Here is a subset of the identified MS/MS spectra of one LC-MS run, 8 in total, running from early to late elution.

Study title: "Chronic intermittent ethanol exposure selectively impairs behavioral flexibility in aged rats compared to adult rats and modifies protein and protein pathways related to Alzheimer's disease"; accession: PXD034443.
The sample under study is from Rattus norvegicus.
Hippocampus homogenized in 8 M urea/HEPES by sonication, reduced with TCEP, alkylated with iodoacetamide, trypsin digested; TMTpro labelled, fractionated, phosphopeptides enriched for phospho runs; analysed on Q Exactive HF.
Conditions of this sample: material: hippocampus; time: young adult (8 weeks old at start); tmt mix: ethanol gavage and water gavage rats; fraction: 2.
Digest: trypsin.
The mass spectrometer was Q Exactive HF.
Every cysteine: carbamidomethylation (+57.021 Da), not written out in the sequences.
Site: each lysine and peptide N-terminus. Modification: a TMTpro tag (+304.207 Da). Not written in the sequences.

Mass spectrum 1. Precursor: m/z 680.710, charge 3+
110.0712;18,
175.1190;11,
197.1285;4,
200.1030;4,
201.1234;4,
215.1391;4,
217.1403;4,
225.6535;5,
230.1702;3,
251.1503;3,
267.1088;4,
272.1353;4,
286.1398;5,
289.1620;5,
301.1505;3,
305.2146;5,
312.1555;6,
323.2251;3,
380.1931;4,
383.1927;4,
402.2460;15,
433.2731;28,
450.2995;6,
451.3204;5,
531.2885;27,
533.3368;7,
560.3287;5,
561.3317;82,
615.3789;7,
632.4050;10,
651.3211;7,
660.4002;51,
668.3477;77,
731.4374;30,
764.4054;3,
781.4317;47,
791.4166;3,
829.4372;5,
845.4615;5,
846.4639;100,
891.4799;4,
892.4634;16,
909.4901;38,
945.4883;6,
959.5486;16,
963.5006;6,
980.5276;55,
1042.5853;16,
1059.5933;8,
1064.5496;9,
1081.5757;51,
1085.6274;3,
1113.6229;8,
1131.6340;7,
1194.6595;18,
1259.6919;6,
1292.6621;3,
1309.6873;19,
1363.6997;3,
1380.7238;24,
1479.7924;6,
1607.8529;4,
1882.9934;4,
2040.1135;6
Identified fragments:
imm H 110.0712
y(1) 175.1190
int. LT-H2O 197.1285
int. AQ 200.1030
int. LT 215.1391
int. LH 251.1503
int. HE 267.1088
y(2)-NH3 272.1353
int. VAD 286.1398
y(2) 289.1620
int. TAQ 301.1505
whole tag 305.2146
int. LHE 380.1931
y(3) 402.2460
b(1) 433.2731
y(4) 531.2885
a(2) 533.3368
b(2) 561.3317
a(3) 632.4050
y(5)-NH3 651.3211
b(3) 660.4002
y(5) 668.3477
b(4) 731.4374
y(6)-NH3 764.4054
y(6) 781.4317
b(5)-NH3 829.4372
b(5) 846.4639
y(7)-H2O 891.4799
y(7)-NH3 892.4634
y(7) 909.4901
b(6) 959.5486
y(8)-NH3 963.5006
y(8) 980.5276
b(7)-H2O 1042.5853
y(9)-NH3 1064.5496
y(9) 1081.5757
b(8)-H2O 1113.6229
b(8) 1131.6340
y(10) 1194.6595
b(9) 1259.6919
y(11)-NH3 1292.6621
y(11) 1309.6873
y(12)-NH3 1363.6997
y(12) 1380.7238
y(13) 1479.7924
y(14) 1607.8529
parent 2040.1135
Best hit: QQVADLTAQLHELNR [0.99]
Mods: only the fixed ones
Bonds covered: 14 of 14

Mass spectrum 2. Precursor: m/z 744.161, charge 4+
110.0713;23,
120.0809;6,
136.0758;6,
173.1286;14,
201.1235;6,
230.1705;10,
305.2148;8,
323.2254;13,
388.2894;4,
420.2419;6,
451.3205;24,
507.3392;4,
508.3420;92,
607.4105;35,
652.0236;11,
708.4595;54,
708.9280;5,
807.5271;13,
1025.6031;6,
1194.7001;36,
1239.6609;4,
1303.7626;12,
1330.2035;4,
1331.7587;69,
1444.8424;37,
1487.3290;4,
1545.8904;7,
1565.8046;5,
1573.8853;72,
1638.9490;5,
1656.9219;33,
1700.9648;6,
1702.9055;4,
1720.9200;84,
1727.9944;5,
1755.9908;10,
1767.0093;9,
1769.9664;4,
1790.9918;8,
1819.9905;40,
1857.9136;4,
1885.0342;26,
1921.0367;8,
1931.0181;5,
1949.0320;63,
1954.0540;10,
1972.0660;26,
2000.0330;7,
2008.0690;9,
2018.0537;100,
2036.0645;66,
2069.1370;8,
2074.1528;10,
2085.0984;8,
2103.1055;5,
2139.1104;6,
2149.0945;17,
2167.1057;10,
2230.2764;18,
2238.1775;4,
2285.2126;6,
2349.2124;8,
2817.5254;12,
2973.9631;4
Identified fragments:
imm H 110.0713
int. VT-CO 173.1286
int. VT 201.1235
whole tag 305.2148
b(1) 420.2419
y(1) 451.3205
y(2) 508.3420
y(3) 607.4105
y(4) 708.4595
y(5) 807.5271
y(7) 1025.6031
b(5) 1194.7001
a(6) 1303.7626
b(6) 1331.7587
b(7) 1444.8424
a(8) 1545.8904
b(8) 1573.8853
b(9)-CH4SO 1656.9219
b(9)-H2O 1702.9055
b(9) 1720.9200
b(10)-CH4SO 1755.9908
b(10) 1819.9905
b(11)-CH4SO 1885.0342
a(11) 1921.0367
b(11)-H2O 1931.0181
b(11) 1949.0320
b(12)-CH4SO 1972.0660
a(12) 2008.0690
b(12)-H2O 2018.0537
b(12) 2036.0645
b(13)-CH4SO 2103.1055
a(13) 2139.1104
b(13)-H2O 2149.0945
b(13) 2167.1057
b(15)-H2O 2349.2124
Best hit: DLNKDHIEM[+15.9949]VESMVTVGK [0.98]
Mods: oxidation on M9
Bonds covered: 14 of 17

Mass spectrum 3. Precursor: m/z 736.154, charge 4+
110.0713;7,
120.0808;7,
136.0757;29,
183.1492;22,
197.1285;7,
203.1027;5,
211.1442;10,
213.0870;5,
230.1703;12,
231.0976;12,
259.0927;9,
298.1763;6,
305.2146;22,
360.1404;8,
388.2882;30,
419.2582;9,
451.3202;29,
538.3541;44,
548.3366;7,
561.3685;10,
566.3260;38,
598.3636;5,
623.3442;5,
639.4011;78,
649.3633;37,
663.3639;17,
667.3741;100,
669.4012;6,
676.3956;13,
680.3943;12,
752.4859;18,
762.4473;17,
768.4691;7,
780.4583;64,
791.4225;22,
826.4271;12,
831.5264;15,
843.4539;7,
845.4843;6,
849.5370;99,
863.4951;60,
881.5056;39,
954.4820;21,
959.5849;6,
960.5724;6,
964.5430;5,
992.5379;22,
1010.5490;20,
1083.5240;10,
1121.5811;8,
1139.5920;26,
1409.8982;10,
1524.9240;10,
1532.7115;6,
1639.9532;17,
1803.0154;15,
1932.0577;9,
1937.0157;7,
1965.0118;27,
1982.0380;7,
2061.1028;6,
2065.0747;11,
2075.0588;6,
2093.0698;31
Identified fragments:
imm F 120.0808
imm Y 136.0757
int. PL-CO 183.1492
int. TE-CO 203.1027
int. PL 211.1442
int. TE-H2O 213.0870
int. TE 231.0976
int. EE 259.0927
whole tag 305.2146
int. TEE 360.1404
b(2) 419.2582
y(1) 451.3202
y(2) 538.3541
int. DK 548.3366
int. KQ 561.3685
b(3) 566.3260
y(3) 639.4011
b(4)-H2O 649.3633
int. DDK 663.3639
b(4) 667.3741
int. DKQ 676.3956
y(4) 752.4859
b(5)-H2O 762.4473
b(5) 780.4583
int. DDKQ 791.4225
int. YDDK 826.4271
y(5)-H2O 831.5264
y(5) 849.5370
b(6)-H2O 863.4951
b(6) 881.5056
y(6)-H2O 959.5849
y(6)-NH3 960.5724
b(7)-H2O 992.5379
b(7) 1010.5490
b(8)-H2O 1121.5811
b(8) 1139.5920
y(7) 1409.8982
y(8) 1524.9240
b(11) 1532.7115
y(9) 1639.9532
y(10) 1803.0154
y(11) 1932.0577
a(12) 1937.0157
b(12) 1965.0118
y(12) 2061.1028
a(13) 2065.0747
b(13)-H2O 2075.0588
b(13) 2093.0698
Best hit: GGFTLTEEYDDKQPLTSK [0.99]
Mods: only the fixed ones
Bonds covered: 16 of 17

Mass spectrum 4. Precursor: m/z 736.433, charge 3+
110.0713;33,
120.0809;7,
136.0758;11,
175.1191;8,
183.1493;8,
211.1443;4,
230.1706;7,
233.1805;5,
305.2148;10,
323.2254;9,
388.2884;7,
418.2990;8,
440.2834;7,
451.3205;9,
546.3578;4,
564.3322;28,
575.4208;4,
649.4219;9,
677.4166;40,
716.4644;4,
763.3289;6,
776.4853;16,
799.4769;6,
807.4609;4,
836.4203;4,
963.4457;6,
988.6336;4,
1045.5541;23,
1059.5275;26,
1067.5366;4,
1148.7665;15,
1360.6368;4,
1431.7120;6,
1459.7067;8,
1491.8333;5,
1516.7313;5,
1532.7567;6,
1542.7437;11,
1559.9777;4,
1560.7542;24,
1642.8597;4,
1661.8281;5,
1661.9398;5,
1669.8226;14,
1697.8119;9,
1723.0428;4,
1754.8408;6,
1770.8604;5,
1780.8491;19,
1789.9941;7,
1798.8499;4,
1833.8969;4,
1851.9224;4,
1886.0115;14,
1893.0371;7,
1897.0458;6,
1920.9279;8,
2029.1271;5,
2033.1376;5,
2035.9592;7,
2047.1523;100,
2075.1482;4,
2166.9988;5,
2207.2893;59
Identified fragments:
imm F 120.0809
imm Y 136.0758
y(1) 175.1191
whole tag 305.2148
b(1) 418.2990
b(2) 546.3578
b(4) 716.4644
y(8) 1059.5275
b(5) 1148.7665
y(9) 1491.8333
b(9) 1559.9777
y(11) 1661.9398
b(10) 1723.0428
y(12) 1789.9941
parent 2207.2893
Best hit: LQGLKPNSLYYFR [0.99]
Mods: only the fixed ones
Bonds covered: 7 of 12

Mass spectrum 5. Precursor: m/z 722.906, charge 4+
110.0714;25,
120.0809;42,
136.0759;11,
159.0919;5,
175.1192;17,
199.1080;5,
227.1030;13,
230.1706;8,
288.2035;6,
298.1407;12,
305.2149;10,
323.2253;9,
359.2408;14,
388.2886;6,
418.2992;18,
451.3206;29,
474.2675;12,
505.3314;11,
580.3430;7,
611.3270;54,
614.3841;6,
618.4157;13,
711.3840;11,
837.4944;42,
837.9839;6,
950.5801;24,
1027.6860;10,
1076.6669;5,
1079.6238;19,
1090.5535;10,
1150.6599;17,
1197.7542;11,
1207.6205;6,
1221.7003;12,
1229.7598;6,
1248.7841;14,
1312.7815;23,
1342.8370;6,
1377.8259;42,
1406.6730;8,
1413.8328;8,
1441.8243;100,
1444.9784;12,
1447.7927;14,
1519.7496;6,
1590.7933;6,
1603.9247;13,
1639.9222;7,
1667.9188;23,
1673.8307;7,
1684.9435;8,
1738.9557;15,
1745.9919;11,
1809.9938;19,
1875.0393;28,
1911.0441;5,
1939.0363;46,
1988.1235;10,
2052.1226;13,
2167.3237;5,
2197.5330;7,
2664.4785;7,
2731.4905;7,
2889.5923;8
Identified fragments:
imm H 110.0714
y(1) 175.1192
int. EP-CO 199.1080
int. EP 227.1030
y(2) 288.2035
int. PEA 298.1407
whole tag 305.2149
y(3) 359.2408
b(1) 418.2992
y(4) 474.2675
b(2) 505.3314
int. M[+15.9949]K 580.3430
y(5) 611.3270
b(3) 618.4157
y(7) 837.4944
y(8) 950.5801
y(9) 1079.6238
y(10) 1150.6599
b(5) 1197.7542
y(11) 1221.7003
b(6)-CH4SO 1248.7841
b(6) 1312.7815
b(7)-CH4SO 1377.8259
a(7) 1413.8328
b(7) 1441.8243
y(13) 1447.7927
b(9)-CH4SO 1603.9247
a(9) 1639.9222
b(9) 1667.9188
b(10) 1738.9557
b(11)-CH4SO 1745.9919
b(11) 1809.9938
b(12)-CH4SO 1875.0393
a(12) 1911.0441
b(12) 1939.0363
b(13)-CH4SO 1988.1235
b(13) 2052.1226
Best hit: LSIM[+15.9949]KDEPEAAELILHDALR [0.99]
Mods: oxidation on M4
Bonds covered: 16 of 19

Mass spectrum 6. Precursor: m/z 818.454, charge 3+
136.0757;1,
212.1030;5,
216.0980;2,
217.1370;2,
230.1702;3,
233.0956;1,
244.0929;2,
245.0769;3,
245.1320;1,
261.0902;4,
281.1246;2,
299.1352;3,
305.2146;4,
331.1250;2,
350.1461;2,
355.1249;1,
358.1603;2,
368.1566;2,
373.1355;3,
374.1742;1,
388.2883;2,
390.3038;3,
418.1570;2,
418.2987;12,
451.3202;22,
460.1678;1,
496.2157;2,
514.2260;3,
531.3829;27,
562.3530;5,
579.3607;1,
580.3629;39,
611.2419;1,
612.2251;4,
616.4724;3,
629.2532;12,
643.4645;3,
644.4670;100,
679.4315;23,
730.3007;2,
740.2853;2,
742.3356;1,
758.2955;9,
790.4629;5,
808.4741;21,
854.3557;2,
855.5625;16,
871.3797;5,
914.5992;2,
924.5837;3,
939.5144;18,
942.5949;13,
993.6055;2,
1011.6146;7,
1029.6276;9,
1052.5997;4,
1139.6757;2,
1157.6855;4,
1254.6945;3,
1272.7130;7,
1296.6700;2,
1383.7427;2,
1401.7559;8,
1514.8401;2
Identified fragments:
int. PN 212.1030
int. SQ 216.0980
int. LM-CO 217.1370
int. ME-CO 233.0956
int. QD 244.0929
int. DE 245.0769
int. LM 245.1320
int. ME 261.0902
int. PNS-H2O 281.1246
int. PNS 299.1352
whole tag 305.2146
int. SQD 331.1250
int. QDE-H2O 355.1249
int. DEL 358.1603
int. QDE 373.1355
int. ELM 374.1742
a(1) 390.3038
int. SSQD 418.1570
b(1) 418.2987
y(1) 451.3202
int. SQDE 460.1678
int. PNSSQ 514.2260
b(2) 531.3829
y(2)-H2O 562.3530
y(2) 580.3629
a(3) 616.4724
int. PNSSQD 629.2532
b(3) 644.4670
y(3) 679.4315
y(4)-H2O 790.4629
y(4) 808.4741
b(5) 855.5625
a(6) 914.5992
b(6)-H2O 924.5837
y(5) 939.5144
b(6) 942.5949
b(7)-H2O 1011.6146
b(7) 1029.6276
y(6) 1052.5997
b(8)-H2O 1139.6757
b(8) 1157.6855
b(9)-H2O 1254.6945
b(9) 1272.7130
y(8) 1296.6700
b(10)-H2O 1383.7427
b(10) 1401.7559
b(11) 1514.8401
Best hit: ILLPNSSQDELMEVEK [0.99]
Mods: only the fixed ones
Bonds covered: 14 of 15

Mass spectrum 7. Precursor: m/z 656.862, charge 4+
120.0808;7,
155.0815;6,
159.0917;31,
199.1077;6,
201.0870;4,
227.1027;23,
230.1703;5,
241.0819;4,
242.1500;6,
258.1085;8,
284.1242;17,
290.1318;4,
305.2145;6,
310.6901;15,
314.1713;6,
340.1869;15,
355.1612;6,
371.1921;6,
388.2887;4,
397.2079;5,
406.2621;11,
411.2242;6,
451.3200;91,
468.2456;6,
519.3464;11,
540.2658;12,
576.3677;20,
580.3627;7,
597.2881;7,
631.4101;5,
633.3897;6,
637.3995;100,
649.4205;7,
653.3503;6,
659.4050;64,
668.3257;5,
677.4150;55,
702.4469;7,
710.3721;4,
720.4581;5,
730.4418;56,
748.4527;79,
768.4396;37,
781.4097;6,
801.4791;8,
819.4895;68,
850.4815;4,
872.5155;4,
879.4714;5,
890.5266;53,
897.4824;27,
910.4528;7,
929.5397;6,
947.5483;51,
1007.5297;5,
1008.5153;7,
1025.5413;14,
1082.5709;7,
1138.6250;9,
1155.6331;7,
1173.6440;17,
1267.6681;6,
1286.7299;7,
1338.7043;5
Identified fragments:
int. GP 155.0815
imm W 159.0917
int. PE-CO 199.1077
int. AE 201.0870
int. PE 227.1027
int. LQ 242.1500
int. QE 258.1085
int. GPE 284.1242
whole tag 305.2145
y(2)-NH3++ 310.6901
int. ELA 314.1713
int. PEL 340.1869
int. AGPE 355.1612
int. ELQ 371.1921
int. GPEL 397.2079
b(1) 406.2621
int. PELA 411.2242
y(1) 451.3200
b(2) 519.3464
int. PELAE 540.2658
b(3) 576.3677
y(2) 637.3995
a(4) 649.4205
int. PELAEL 653.3503
b(4)-H2O 659.4050
b(4) 677.4150
a(5) 720.4581
b(5)-H2O 730.4418
b(5) 748.4527
y(3) 768.4396
b(6)-H2O 801.4791
b(6) 819.4895
b(7)-H2O 872.5155
y(4)-H2O 879.4714
b(7) 890.5266
y(4) 897.4824
b(8)-H2O 929.5397
b(8) 947.5483
y(5)-H2O 1007.5297
y(5)-NH3 1008.5153
y(5) 1025.5413
y(6) 1138.6250
b(10)-H2O 1155.6331
b(10) 1173.6440
y(7) 1267.6681
b(11) 1286.7299
y(8) 1338.7043
Best hit: TLGTAAAGPELAELQEMWK [0.99]
Mods: only the fixed ones
Bonds covered: 17 of 18

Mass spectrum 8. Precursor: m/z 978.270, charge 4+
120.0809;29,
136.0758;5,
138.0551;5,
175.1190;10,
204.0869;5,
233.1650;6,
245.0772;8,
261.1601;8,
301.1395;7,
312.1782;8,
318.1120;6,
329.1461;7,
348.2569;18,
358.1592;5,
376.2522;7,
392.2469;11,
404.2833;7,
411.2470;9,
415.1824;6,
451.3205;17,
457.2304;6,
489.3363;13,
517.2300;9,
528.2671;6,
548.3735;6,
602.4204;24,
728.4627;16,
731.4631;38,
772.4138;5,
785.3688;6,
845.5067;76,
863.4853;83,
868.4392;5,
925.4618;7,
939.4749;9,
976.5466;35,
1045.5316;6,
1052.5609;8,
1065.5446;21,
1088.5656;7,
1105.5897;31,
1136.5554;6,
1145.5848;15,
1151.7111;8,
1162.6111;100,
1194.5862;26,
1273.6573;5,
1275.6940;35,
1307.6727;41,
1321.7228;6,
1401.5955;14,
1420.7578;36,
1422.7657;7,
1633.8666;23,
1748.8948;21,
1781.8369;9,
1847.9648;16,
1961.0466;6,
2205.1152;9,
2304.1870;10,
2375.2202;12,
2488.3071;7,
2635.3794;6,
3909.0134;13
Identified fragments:
imm F 120.0809
y(1) 175.1190
int. LF-CO 233.1650
int. DE 245.0772
int. LF 261.1601
y(2) 312.1782
int. MEG 318.1120
int. VDGG 329.1461
a(1) 348.2569
int. DEI 358.1592
b(1) 376.2522
y(3) 411.2470
int. AVDE 415.1824
int. VDEI 457.2304
b(2) 489.3363
b(3) 602.4204
b(4) 731.4631
b(5) 845.5067
y(7) 863.4853
b(6) 976.5466
y(9) 1065.5446
b(7)-NH3 1088.5656
b(7) 1105.5897
b(8)-NH3 1145.5848
b(8) 1162.6111
y(10) 1194.5862
b(9) 1275.6940
y(11) 1307.6727
y(12) 1420.7578
b(10) 1422.7657
y(15) 1633.8666
y(16) 1748.8948
y(17) 1847.9648
y(18) 1961.0466
y(20) 2205.1152
y(21) 2304.1870
y(22) 2375.2202
y(23) 2488.3071
y(24) 2635.3794
Best hit: ALLENMEGLFLAVDEIVDGGVILESDPQQVVHR [0.99]
Mods: only the fixed ones
Bonds covered: 25 of 32